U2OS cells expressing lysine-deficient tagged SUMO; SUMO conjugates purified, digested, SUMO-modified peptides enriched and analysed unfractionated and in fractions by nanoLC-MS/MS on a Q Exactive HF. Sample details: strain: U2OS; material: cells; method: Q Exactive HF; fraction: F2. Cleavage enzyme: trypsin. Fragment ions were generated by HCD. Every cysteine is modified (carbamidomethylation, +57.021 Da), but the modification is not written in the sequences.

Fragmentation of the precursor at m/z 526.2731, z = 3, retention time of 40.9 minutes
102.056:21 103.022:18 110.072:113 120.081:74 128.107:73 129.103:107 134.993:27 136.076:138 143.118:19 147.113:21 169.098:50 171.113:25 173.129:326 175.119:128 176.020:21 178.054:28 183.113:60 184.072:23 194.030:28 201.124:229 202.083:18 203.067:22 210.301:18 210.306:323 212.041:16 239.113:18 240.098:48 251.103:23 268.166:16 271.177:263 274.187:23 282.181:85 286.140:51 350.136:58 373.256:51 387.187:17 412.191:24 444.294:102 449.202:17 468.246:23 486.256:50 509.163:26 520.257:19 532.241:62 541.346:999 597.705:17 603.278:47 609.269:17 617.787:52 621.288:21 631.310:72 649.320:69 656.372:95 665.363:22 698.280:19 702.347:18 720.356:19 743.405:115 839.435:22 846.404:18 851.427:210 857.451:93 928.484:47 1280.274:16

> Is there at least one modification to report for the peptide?
No modifications to list.

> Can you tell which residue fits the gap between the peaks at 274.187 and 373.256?
Here the gap is 99.069, a match for valine (V) with its residue mass of 99.068.

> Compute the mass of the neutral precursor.
Take the m/z, subtract 1.00728, multiply what remains by 3, and you get 1575.797 Da.

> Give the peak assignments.
Y immonium 136.08, int. VA-28 143.12, int. PA 169.10, int. VA 171.11, a2 173.13, y1 175.12, b2-18 183.11, int. NS-18 184.07, b2 201.12, int. NS 202.08, int. SD 203.07, int. PAV 268.17, y5^2 271.18, y2 274.19, b3-18 282.18, int. VAD 286.14, int. ADY 350.14, y3 373.26, int. TVAD 387.19, y4 444.29, int. VADY 449.20, b5-18 468.25, b5 486.26, y5 541.35, b6-18 631.31, b6 649.32, y6 656.37, b7-18 702.35, b7 720.36, y7 743.41, y8-18 839.44, y8 857.45, y9 928.48

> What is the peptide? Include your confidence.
{"VTVADYANSDPAVVR": 0.99}

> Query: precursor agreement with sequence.
The expected m/z is 526.2704, making the error +5.2 ppm.

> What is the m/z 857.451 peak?
m/z 857.451, ion y8, the last 8 residues (NSDPAVVR), charge 1+.

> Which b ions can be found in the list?
b2, b5, b6 and b7.

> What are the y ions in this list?
y1, y2, y3, y4, y5, y6, y7, y8 and y9.